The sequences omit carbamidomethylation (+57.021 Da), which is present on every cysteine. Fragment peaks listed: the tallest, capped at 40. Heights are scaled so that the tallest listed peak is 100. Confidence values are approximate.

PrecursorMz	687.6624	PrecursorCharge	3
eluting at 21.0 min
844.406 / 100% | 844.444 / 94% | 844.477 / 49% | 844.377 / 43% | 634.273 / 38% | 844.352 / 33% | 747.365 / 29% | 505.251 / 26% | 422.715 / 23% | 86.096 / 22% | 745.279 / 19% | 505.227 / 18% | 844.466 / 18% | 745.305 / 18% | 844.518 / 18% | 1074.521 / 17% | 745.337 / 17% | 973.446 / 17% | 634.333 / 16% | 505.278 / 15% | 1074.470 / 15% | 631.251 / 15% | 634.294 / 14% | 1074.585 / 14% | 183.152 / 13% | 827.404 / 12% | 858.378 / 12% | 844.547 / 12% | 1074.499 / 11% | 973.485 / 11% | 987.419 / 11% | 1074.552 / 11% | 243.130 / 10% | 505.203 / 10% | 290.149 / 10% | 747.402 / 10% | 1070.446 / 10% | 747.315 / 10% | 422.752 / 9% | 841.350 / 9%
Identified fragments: 86.096 imm. L/I; 243.130 b2; 290.149 y2; 422.715 y7++; 505.227 y4; 631.251 b6; 634.273 y5; 745.305 b7; 747.365 y6; 827.404 y7-NH3; 841.350 b8-NH3; 844.406 y7; 858.378 b8; 973.446 y8; 987.419 b9; 1070.446 b10-H2O; 1074.499 y9
Call: IEDSGENLETEPLESQDR
Assignment confidence: very high, 99%
Close rivals: none in contention
Mods: none
Calculated mass: 2059.9182 Da
Matched intensity: 43%

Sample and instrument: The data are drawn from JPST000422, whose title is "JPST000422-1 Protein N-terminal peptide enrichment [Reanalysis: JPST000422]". The protein sample was treated with trypsin for digestion. Recorded on Orbitrap Fusion Lumos.